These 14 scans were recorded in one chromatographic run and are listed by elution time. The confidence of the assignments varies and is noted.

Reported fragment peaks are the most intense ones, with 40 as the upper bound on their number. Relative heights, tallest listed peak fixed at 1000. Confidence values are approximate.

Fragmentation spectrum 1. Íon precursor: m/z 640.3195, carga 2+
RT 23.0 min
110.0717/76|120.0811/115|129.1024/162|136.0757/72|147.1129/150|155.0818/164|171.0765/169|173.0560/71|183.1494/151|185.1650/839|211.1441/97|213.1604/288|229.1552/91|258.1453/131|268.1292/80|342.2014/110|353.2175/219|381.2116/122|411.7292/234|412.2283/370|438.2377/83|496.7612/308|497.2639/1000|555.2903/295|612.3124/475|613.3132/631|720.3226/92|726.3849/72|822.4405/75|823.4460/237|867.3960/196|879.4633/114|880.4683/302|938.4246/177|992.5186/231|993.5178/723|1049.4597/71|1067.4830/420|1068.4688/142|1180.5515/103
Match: VIEAFAGH[+15.9949]YEK
Chance of being right: 70%
Other candidates: none
Precursor neutral mass: 1278.624 Da
Peak assignments:
110.0717/76 "immonium H"|120.0811/115 "immonium F"|129.1024/162 "y1-H2O"|136.0757/72 "immonium Y"|147.1129/150 "y1"|155.0818/164 "unassigned"|171.0765/169 "unassigned"|173.0560/71 "unassigned"|183.1494/151 "unassigned"|185.1650/839 "a2"|211.1441/97 "unassigned"|213.1604/288 "b2"|229.1552/91 "unassigned"|258.1453/131 "y2-H2O"|268.1292/80 "unassigned"|342.2014/110 "b3"|353.2175/219 "unassigned"|381.2116/122 "unassigned"|411.7292/234 "unassigned"|412.2283/370 "unassigned"|438.2377/83 "unassigned"|496.7612/308 "unassigned"|497.2639/1000 "unassigned"|555.2903/295 "unassigned"|612.3124/475 "unassigned"|613.3132/631 "unassigned"|720.3226/92 "y6"|726.3849/72 "unassigned"|822.4405/75 "unassigned"|823.4460/237 "unassigned"|867.3960/196 "y7"|879.4633/114 "unassigned"|880.4683/302 "unassigned"|938.4246/177 "y8"|992.5186/231 "unassigned"|993.5178/723 "unassigned"|1049.4597/71 "y9-H2O"|1067.4830/420 "y9"|1068.4688/142 "unassigned"|1180.5515/103 "y10"

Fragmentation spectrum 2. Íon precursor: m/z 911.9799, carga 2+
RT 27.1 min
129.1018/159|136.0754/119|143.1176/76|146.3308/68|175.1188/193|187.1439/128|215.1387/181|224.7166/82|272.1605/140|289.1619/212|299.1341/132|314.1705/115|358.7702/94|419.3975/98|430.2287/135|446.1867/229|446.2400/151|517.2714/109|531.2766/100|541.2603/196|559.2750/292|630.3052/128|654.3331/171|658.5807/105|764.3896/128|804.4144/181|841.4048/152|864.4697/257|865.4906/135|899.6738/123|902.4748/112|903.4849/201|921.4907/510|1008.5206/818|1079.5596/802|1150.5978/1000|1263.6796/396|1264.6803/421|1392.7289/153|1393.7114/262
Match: ITGSAELAASGPIHAAAER isolated at M+1
Chance of being right: 99%
Other candidates: none
Protein match: Cobalamin biosynthesis protein CbiM (ANACAC_01939, B0MEE4); Precursor neutral mass: 1821.945 Da (M+1 peak)
Peak assignments:
129.1018/159 "unassigned"|136.0754/119 "unassigned"|143.1176/76 "unassigned"|146.3308/68 "unassigned"|175.1188/193 "y1"|187.1439/128 "a2"|215.1387/181 "b2"|224.7166/82 "unassigned"|272.1605/140 "b3"|289.1619/212 "unassigned"|299.1341/132 "unassigned"|314.1705/115 "int AEL"|358.7702/94 "unassigned"|419.3975/98 "unassigned"|430.2287/135 "b5"|446.1867/229 "unassigned"|446.2400/151 "y4"|517.2714/109 "y5"|531.2766/100 "y11-H2O²⁺"|541.2603/196 "b6-H2O"|559.2750/292 "b6"|630.3052/128 "unassigned"|654.3331/171 "y6"|658.5807/105 "unassigned"|764.3896/128 "unassigned"|804.4144/181 "y17²⁺"|841.4048/152 "unassigned"|864.4697/257 "y8"|865.4906/135 "unassigned"|899.6738/123 "unassigned"|902.4748/112 "precursor-H2O²⁺"|903.4849/201 "y9-H2O"|921.4907/510 "y9"|1008.5206/818 "y10"|1079.5596/802 "y11"|1150.5978/1000 "y12"|1263.6796/396 "y13"|1264.6803/421 "y13 M+1"|1392.7289/153 "y14"|1393.7114/262 "unassigned"

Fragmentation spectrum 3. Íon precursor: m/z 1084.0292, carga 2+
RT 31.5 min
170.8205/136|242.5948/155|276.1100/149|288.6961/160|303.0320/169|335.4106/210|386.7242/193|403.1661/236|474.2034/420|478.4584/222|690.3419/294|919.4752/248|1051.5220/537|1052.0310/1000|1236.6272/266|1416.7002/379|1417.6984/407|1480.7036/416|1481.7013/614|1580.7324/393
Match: IAC[+57.0215]ELVDEGM[+15.9949]ITKEEAVSR isolated at M+1
Chance of being right: 90%
Other candidates: none
Protein match: Pyruvate, phosphate dikinase (ppdK, B0MAG9); Precursor neutral mass: 2166.044 Da (M+1 peak)
Peak assignments:
170.8205/136 "unassigned"|242.5948/155 "unassigned"|276.1100/149 "unassigned"|288.6961/160 "unassigned"|303.0320/169 "unassigned"|335.4106/210 "unassigned"|386.7242/193 "unassigned"|403.1661/236 "int C[+57.0215]EL"|474.2034/420 "b4"|478.4584/222 "unassigned"|690.3419/294 "y6"|919.4752/248 "y8"|1051.5220/537 "precursor-CH4SO²⁺"|1052.0310/1000 "precursor-CH4SO²⁺ M+1"|1236.6272/266 "y11"|1416.7002/379 "y13-CH4SO"|1417.6984/407 "y13-CH4SO M+1"|1480.7036/416 "y13"|1481.7013/614 "y13 M+1"|1580.7324/393 "unassigned"

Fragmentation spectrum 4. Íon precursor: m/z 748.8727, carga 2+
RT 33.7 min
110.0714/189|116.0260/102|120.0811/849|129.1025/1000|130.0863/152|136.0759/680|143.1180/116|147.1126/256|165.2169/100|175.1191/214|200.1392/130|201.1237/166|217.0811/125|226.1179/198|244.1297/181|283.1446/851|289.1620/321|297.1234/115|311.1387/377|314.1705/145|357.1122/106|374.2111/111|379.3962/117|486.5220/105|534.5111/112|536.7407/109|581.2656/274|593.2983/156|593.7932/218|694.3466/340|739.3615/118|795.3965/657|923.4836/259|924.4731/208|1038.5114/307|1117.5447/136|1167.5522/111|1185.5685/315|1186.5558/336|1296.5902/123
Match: YFFDKTIYENR isolated at M+1
Chance of being right: 90%
Other candidates: none
Protein match: Aconitase domain protein (ANACAC_01202, B0MCB1); Precursor neutral mass: 1495.731 Da (M+1 peak)
Peak assignments:
110.0714/189 "unassigned"|116.0260/102 "unassigned"|120.0811/849 "immonium F"|129.1025/1000 "unassigned"|130.0863/152 "unassigned"|136.0759/680 "immonium Y"|143.1180/116 "unassigned"|147.1126/256 "unassigned"|165.2169/100 "unassigned"|175.1191/214 "y1"|200.1392/130 "unassigned"|201.1237/166 "unassigned"|217.0811/125 "unassigned"|226.1179/198 "unassigned"|244.1297/181 "int DK"|283.1446/851 "a2"|289.1620/321 "y2"|297.1234/115 "unassigned"|311.1387/377 "b2"|314.1705/145 "unassigned"|357.1122/106 "unassigned"|374.2111/111 "unassigned"|379.3962/117 "unassigned"|486.5220/105 "unassigned"|534.5111/112 "unassigned"|536.7407/109 "unassigned"|581.2656/274 "y4"|593.2983/156 "y9²⁺"|593.7932/218 "unassigned"|694.3466/340 "y5"|739.3615/118 "precursor-H2O²⁺"|795.3965/657 "y6"|923.4836/259 "y7"|924.4731/208 "unassigned"|1038.5114/307 "y8"|1117.5447/136 "unassigned"|1167.5522/111 "unassigned"|1185.5685/315 "y9"|1186.5558/336 "unassigned"|1296.5902/123 "unassigned"

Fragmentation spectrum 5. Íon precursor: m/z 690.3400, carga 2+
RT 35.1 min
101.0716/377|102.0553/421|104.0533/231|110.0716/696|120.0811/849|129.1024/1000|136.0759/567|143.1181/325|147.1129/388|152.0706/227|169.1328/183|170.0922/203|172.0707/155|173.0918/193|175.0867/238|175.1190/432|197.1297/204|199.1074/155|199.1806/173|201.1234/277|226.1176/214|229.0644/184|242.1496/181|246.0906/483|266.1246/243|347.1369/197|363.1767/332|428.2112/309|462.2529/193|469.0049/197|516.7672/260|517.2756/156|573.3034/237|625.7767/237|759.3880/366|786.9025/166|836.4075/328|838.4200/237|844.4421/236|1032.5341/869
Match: NMTPVC[+57.0215]TIMVGR isolated at M+1
Chance of being right: 75%
Other candidates: none
Precursor neutral mass: 1378.665 Da (M+1 peak)
Peak assignments:
101.0716/377 "unassigned"|102.0553/421 "unassigned"|104.0533/231 "immonium M"|110.0716/696 "unassigned"|120.0811/849 "unassigned"|129.1024/1000 "unassigned"|136.0759/567 "unassigned"|143.1181/325 "unassigned"|147.1129/388 "unassigned"|152.0706/227 "unassigned"|169.1328/183 "unassigned"|170.0922/203 "unassigned"|172.0707/155 "unassigned"|173.0918/193 "unassigned"|175.0867/238 "unassigned"|175.1190/432 "y1"|197.1297/204 "unassigned"|199.1074/155 "unassigned"|199.1806/173 "unassigned"|201.1234/277 "unassigned"|226.1176/214 "unassigned"|229.0644/184 "b2-NH3"|242.1496/181 "unassigned"|246.0906/483 "b2"|266.1246/243 "unassigned"|347.1369/197 "b3"|363.1767/332 "unassigned"|428.2112/309 "unassigned"|462.2529/193 "y4"|469.0049/197 "unassigned"|516.7672/260 "y9²⁺"|517.2756/156 "unassigned"|573.3034/237 "unassigned"|625.7767/237 "unassigned"|759.3880/366 "unassigned"|786.9025/166 "unassigned"|836.4075/328 "y7"|838.4200/237 "unassigned"|844.4421/236 "unassigned"|1032.5341/869 "y9"

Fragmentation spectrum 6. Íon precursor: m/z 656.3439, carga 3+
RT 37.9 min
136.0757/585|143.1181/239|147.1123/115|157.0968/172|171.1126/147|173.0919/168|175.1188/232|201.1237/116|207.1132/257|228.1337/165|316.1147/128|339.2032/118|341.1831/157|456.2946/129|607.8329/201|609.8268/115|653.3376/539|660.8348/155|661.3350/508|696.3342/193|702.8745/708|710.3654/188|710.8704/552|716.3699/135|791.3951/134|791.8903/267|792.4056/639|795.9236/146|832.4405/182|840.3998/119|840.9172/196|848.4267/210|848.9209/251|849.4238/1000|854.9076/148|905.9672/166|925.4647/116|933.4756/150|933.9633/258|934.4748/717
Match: VGLNYVSC[+57.0215]SP[+15.9949]YRVPIAR
Chance of being right: 40%
Other candidates: none
Precursor neutral mass: 1966.010 Da
Peak assignments:
136.0757/585 "immonium Y"|143.1181/239 "int GL-CO"|147.1123/115 "unassigned"|157.0968/172 "b2"|171.1126/147 "int GL"|173.0919/168 "unassigned"|175.1188/232 "y1"|201.1237/116 "unassigned"|207.1132/257 "unassigned"|228.1337/165 "int LN"|316.1147/128 "unassigned"|339.2032/118 "unassigned"|341.1831/157 "unassigned"|456.2946/129 "y4"|607.8329/201 "unassigned"|609.8268/115 "unassigned"|653.3376/539 "unassigned"|660.8348/155 "unassigned"|661.3350/508 "y11²⁺"|696.3342/193 "unassigned"|702.8745/708 "unassigned"|710.3654/188 "unassigned"|710.8704/552 "y12²⁺"|716.3699/135 "unassigned"|791.3951/134 "unassigned"|791.8903/267 "unassigned"|792.4056/639 "y13²⁺"|795.9236/146 "unassigned"|832.4405/182 "unassigned"|840.3998/119 "unassigned"|840.9172/196 "y14-NH3²⁺"|848.4267/210 "unassigned"|848.9209/251 "unassigned"|849.4238/1000 "y14²⁺"|854.9076/148 "unassigned"|905.9672/166 "y15²⁺"|925.4647/116 "y16-H2O²⁺"|933.4756/150 "unassigned"|933.9633/258 "unassigned"|934.4748/717 "y16²⁺"

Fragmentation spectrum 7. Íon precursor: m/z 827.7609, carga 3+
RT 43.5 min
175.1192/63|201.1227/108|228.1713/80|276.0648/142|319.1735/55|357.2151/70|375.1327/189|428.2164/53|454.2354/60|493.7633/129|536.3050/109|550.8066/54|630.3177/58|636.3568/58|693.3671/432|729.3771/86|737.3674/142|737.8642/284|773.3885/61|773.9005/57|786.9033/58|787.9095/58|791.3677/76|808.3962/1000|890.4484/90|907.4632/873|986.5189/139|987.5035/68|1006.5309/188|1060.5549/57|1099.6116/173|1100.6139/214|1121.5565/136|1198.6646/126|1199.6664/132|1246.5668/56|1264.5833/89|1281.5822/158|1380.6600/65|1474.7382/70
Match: VKEIKDGTDIVC[+57.0215]DVVN[+0.9840]GGFLGSR isolated at M+2
Chance of being right: 90%
Other candidates: none
Protein match: Pyruvate kinase (pyk, B0M9Z8); Precursor neutral mass: 2480.261 Da (M+2 peak)
Peak assignments:
175.1192/63 "y1"|201.1227/108 "unassigned"|228.1713/80 "b2"|276.0648/142 "int C[+57.0215]D"|319.1735/55 "y3"|357.2151/70 "b3"|375.1327/189 "int VC[+57.0215]D"|428.2164/53 "unassigned"|454.2354/60 "y9²⁺"|493.7633/129 "b9²⁺"|536.3050/109 "unassigned"|550.8066/54 "unassigned"|630.3177/58 "unassigned"|636.3568/58 "unassigned"|693.3671/432 "y7"|729.3771/86 "unassigned"|737.3674/142 "b13²⁺"|737.8642/284 "b13²⁺ M+1"|773.3885/61 "unassigned"|773.9005/57 "unassigned"|786.9033/58 "b14²⁺"|787.9095/58 "unassigned"|791.3677/76 "y8-NH3"|808.3962/1000 "y8"|890.4484/90 "y9-NH3"|907.4632/873 "y9"|986.5189/139 "b9"|987.5035/68 "unassigned"|1006.5309/188 "y10"|1060.5549/57 "unassigned"|1099.6116/173 "b10"|1100.6139/214 "b10 M+1"|1121.5565/136 "y11"|1198.6646/126 "b11"|1199.6664/132 "b11 M+1"|1246.5668/56 "unassigned"|1264.5833/89 "unassigned"|1281.5822/158 "y12"|1380.6600/65 "y13"|1474.7382/70 "unassigned"

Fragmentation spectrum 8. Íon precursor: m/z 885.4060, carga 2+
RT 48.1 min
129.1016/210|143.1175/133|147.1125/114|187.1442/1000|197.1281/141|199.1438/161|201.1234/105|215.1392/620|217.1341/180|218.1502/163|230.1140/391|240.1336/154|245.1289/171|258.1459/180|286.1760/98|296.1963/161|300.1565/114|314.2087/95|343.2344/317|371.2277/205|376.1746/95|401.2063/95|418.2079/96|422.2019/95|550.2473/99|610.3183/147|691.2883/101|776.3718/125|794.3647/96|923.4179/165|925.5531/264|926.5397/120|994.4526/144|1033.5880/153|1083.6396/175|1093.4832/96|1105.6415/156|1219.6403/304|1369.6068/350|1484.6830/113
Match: TLADPFMAEDTAAW[+31.9898]AK
Chance of being right: 85%
Other candidates: none
Protein match: Oxidoreductase, NAD-binding domain protein (ANACAC_02141, B0MFP2); Precursor neutral mass: 1768.797 Da
Peak assignments:
129.1016/210 "y1-H2O"|143.1175/133 "unassigned"|147.1125/114 "y1"|187.1442/1000 "a2"|197.1281/141 "b2-H2O"|199.1438/161 "unassigned"|201.1234/105 "y2-NH3"|215.1392/620 "b2"|217.1341/180 "int PF-CO"|218.1502/163 "y2"|230.1140/391 "unassigned"|240.1336/154 "unassigned"|245.1289/171 "int PF"|258.1459/180 "unassigned"|286.1760/98 "b3"|296.1963/161 "unassigned"|300.1565/114 "int LAD"|314.2087/95 "unassigned"|343.2344/317 "unassigned"|371.2277/205 "unassigned"|376.1746/95 "unassigned"|401.2063/95 "b4"|418.2079/96 "y3-H2O"|422.2019/95 "unassigned"|550.2473/99 "unassigned"|610.3183/147 "unassigned"|691.2883/101 "unassigned"|776.3718/125 "b7"|794.3647/96 "y7"|923.4179/165 "y8"|925.5531/264 "unassigned"|926.5397/120 "unassigned"|994.4526/144 "y9"|1033.5880/153 "unassigned"|1083.6396/175 "unassigned"|1093.4832/96 "unassigned"|1105.6415/156 "unassigned"|1219.6403/304 "unassigned"|1369.6068/350 "y12"|1484.6830/113 "unassigned"

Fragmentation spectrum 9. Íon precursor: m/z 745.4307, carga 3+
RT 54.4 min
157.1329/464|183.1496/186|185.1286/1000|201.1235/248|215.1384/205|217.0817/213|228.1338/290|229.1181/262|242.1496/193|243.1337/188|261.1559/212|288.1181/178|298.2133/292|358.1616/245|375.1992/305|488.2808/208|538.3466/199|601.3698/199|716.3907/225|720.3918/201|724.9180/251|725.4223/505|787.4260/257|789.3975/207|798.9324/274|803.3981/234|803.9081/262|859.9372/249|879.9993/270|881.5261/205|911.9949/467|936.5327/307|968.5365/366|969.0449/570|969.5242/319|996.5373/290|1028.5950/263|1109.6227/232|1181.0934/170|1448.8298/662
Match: IAILNLM[+15.9949]PNKLDTELHLLR isolated at M+1
Chance of being right: 90%
Other candidates: none
Protein match: Homoserine O-acetyltransferase (metA, B0MAK1); Precursor neutral mass: 2233.270 Da (M+1 peak)
Peak assignments:
157.1329/464 "a2"|183.1496/186 "unassigned"|185.1286/1000 "b2"|201.1235/248 "unassigned"|215.1384/205 "unassigned"|217.0817/213 "unassigned"|228.1338/290 "unassigned"|229.1181/262 "unassigned"|242.1496/193 "unassigned"|243.1337/188 "unassigned"|261.1559/212 "unassigned"|288.1181/178 "unassigned"|298.2133/292 "b3"|358.1616/245 "unassigned"|375.1992/305 "unassigned"|488.2808/208 "unassigned"|538.3466/199 "y4"|601.3698/199 "unassigned"|716.3907/225 "y12-NH3²⁺"|720.3918/201 "unassigned"|724.9180/251 "y12²⁺"|725.4223/505 "y12²⁺ M+1"|787.4260/257 "unassigned"|789.3975/207 "unassigned"|798.9324/274 "unassigned"|803.3981/234 "unassigned"|803.9081/262 "unassigned"|859.9372/249 "unassigned"|879.9993/270 "y15-CH4SO²⁺"|881.5261/205 "y7"|911.9949/467 "y15²⁺"|936.5327/307 "unassigned"|968.5365/366 "y16²⁺"|969.0449/570 "y16²⁺ M+1"|969.5242/319 "unassigned"|996.5373/290 "b9"|1028.5950/263 "unassigned"|1109.6227/232 "y9"|1181.0934/170 "unassigned"|1448.8298/662 "y12"

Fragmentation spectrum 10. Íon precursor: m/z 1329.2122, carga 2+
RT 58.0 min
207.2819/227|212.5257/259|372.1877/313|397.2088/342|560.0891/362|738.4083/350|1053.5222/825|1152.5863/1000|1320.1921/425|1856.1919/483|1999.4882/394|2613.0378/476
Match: ELPAREEIDVPVNETLIVELYSK isolated at M+1
Chance of being right: 60%
Other candidates: none
Precursor neutral mass: 2656.410 Da (M+1 peak)
Peak assignments:
207.2819/227 "unassigned"|212.5257/259 "unassigned"|372.1877/313 "unassigned"|397.2088/342 "y3"|560.0891/362 "unassigned"|738.4083/350 "y6"|1053.5222/825 "b9"|1152.5863/1000 "b10"|1320.1921/425 "precursor-NH3²⁺"|1856.1919/483 "unassigned"|1999.4882/394 "unassigned"|2613.0378/476 "unassigned"

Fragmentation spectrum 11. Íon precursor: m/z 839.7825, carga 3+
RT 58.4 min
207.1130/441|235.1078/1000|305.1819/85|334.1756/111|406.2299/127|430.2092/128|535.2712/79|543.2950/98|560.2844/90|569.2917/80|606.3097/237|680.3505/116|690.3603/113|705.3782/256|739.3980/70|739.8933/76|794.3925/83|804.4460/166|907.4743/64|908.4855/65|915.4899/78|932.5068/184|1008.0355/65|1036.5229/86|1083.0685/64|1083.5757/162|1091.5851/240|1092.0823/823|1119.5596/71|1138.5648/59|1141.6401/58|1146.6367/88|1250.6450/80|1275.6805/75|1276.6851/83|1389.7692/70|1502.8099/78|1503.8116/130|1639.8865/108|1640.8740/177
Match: YAVPAFNIHNLETIQVVAETSAK isolated at M+2
Chance of being right: 90%
Other candidates: YAVPAFN[+0.9840]IHNLETIQVVAETSAK isolated at M+1 (confidence 5%)
Protein match: tagatose-bisphosphate aldolase (gatY, B0MEG7); Precursor neutral mass: 2516.326 Da (M+2 peak)
Peak assignments under the best match:
207.1130/441 "a2"|235.1078/1000 "b2"|305.1819/85 "y3"|334.1756/111 "b3"|406.2299/127 "y4"|430.2092/128 "int PAFN"|535.2712/79 "y5"|543.2950/98 "int PAFNI"|560.2844/90 "unassigned"|569.2917/80 "unassigned"|606.3097/237 "y6"|680.3505/116 "int PAFNIH"|690.3603/113 "unassigned"|705.3782/256 "y7"|739.3980/70 "unassigned"|739.8933/76 "unassigned"|794.3925/83 "unassigned"|804.4460/166 "y8"|907.4743/64 "unassigned"|908.4855/65 "unassigned"|915.4899/78 "unassigned"|932.5068/184 "y9"|1008.0355/65 "unassigned"|1036.5229/86 "unassigned"|1083.0685/64 "y20-NH3²⁺"|1083.5757/162 "y20-NH3²⁺ M+1"|1091.5851/240 "y20²⁺"|1092.0823/823 "y20²⁺ M+1"|1119.5596/71 "unassigned"|1138.5648/59 "unassigned"|1141.6401/58 "unassigned"|1146.6367/88 "y11"|1250.6450/80 "unassigned"|1275.6805/75 "y12"|1276.6851/83 "y12 M+1"|1389.7692/70 "unassigned"|1502.8099/78 "y14"|1503.8116/130 "y14 M+1"|1639.8865/108 "unassigned"|1640.8740/177 "unassigned"

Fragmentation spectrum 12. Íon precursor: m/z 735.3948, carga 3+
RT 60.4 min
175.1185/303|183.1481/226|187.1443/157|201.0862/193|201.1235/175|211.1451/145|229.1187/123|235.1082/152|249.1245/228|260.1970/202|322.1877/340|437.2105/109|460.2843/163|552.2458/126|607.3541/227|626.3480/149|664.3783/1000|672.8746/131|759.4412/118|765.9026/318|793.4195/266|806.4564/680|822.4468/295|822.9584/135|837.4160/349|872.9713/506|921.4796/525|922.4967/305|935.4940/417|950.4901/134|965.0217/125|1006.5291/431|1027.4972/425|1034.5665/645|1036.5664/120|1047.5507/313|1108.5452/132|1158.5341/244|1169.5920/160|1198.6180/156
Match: LSDIGHAVQLYAEAAGFSVVR isolated at M+1
Chance of being right: 99%
Other candidates: none
Protein match: Methionine aminopeptidase (map, E6MHK4); Precursor neutral mass: 2203.163 Da (M+1 peak)
Peak assignments:
175.1185/303 "y1"|183.1481/226 "unassigned"|187.1443/157 "unassigned"|201.0862/193 "int AE"|201.1235/175 "b2"|211.1451/145 "unassigned"|229.1187/123 "int DI"|235.1082/152 "int YA"|249.1245/228 "unassigned"|260.1970/202 "unassigned"|322.1877/340 "unassigned"|437.2105/109 "unassigned"|460.2843/163 "y4"|552.2458/126 "unassigned"|607.3541/227 "y5"|626.3480/149 "unassigned"|664.3783/1000 "y6"|672.8746/131 "unassigned"|759.4412/118 "unassigned"|765.9026/318 "unassigned"|793.4195/266 "b8"|806.4564/680 "y8"|822.4468/295 "unassigned"|822.9584/135 "unassigned"|837.4160/349 "unassigned"|872.9713/506 "unassigned"|921.4796/525 "b9"|922.4967/305 "unassigned"|935.4940/417 "y9"|950.4901/134 "unassigned"|965.0217/125 "unassigned"|1006.5291/431 "y10"|1027.4972/425 "unassigned"|1034.5665/645 "b10"|1036.5664/120 "unassigned"|1047.5507/313 "unassigned"|1108.5452/132 "unassigned"|1158.5341/244 "unassigned"|1169.5920/160 "y11"|1198.6180/156 "unassigned"

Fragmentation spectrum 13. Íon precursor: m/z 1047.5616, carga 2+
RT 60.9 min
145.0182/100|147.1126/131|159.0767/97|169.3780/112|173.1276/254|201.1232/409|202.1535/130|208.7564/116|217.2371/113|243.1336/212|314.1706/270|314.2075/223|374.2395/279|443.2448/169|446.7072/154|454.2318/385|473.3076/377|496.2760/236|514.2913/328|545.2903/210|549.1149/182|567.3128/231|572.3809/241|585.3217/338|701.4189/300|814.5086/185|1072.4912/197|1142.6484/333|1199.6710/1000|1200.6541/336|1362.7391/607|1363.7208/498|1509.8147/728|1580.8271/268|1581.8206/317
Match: SIIEAAFYGNN[+0.9840]VIEVVNLK
Chance of being right: 50%
Other candidates: SIIEAAFYGN[+0.9840]NVIEVVNLK (confidence 45%)
Protein match: phosphoenolpyruvate carboxykinase (ATP) (ANACAC_02536, B0MFK0); Precursor neutral mass: 2093.109 Da
Peak assignments under the best match:
145.0182/100 "unassigned"|147.1126/131 "y1"|159.0767/97 "unassigned"|169.3780/112 "unassigned"|173.1276/254 "a2"|201.1232/409 "b2"|202.1535/130 "unassigned"|208.7564/116 "unassigned"|217.2371/113 "unassigned"|243.1336/212 "int IE"|314.1706/270 "int IEA"|314.2075/223 "b3"|374.2395/279 "y3"|443.2448/169 "b4"|446.7072/154 "unassigned"|454.2318/385 "unassigned"|473.3076/377 "y4"|496.2760/236 "b5-H2O"|514.2913/328 "b5"|545.2903/210 "unassigned"|549.1149/182 "unassigned"|567.3128/231 "b6-H2O"|572.3809/241 "y5"|585.3217/338 "b6"|701.4189/300 "y6"|814.5086/185 "y7"|1072.4912/197 "unassigned"|1142.6484/333 "y10"|1199.6710/1000 "y11"|1200.6541/336 "unassigned"|1362.7391/607 "y12"|1363.7208/498 "unassigned"|1509.8147/728 "y13"|1580.8271/268 "y14"|1581.8206/317 "y14 M+1"

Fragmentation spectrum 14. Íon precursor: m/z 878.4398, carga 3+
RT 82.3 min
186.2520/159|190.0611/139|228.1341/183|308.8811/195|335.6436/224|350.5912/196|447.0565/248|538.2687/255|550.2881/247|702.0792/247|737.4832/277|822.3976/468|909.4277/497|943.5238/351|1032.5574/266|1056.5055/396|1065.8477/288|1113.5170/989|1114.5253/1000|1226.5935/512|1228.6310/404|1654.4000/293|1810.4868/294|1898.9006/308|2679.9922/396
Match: LSFEAAMLELGGSVLGFSSANSSSAAK isolated at M+2
Chance of being right: 60%
Other candidates: none
Precursor neutral mass: 2632.298 Da (M+2 peak)
Peak assignments:
186.2520/159 "unassigned"|190.0611/139 "unassigned"|228.1341/183 "int LGG"|308.8811/195 "unassigned"|335.6436/224 "unassigned"|350.5912/196 "unassigned"|447.0565/248 "unassigned"|538.2687/255 "unassigned"|550.2881/247 "y6"|702.0792/247 "unassigned"|737.4832/277 "unassigned"|822.3976/468 "y9"|909.4277/497 "y10"|943.5238/351 "unassigned"|1032.5574/266 "unassigned"|1056.5055/396 "y11"|1065.8477/288 "unassigned"|1113.5170/989 "y12"|1114.5253/1000 "y12 M+1"|1226.5935/512 "y13"|1228.6310/404 "unassigned"|1654.4000/293 "unassigned"|1810.4868/294 "unassigned"|1898.9006/308 "unassigned"|2679.9922/396 "unassigned"

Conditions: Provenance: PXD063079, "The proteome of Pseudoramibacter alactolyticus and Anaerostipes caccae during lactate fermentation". The study covers Anaerostipes caccae and Pseudoramibacter alactolyticus. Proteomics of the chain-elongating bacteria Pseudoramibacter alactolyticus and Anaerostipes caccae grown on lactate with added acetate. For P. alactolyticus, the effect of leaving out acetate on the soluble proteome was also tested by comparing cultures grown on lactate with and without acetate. Sample conditions: material: cells; time: mid-exponential phase. enzyme=trypsin. The spectra come from Q Exactive, and fragmentation was by HCD.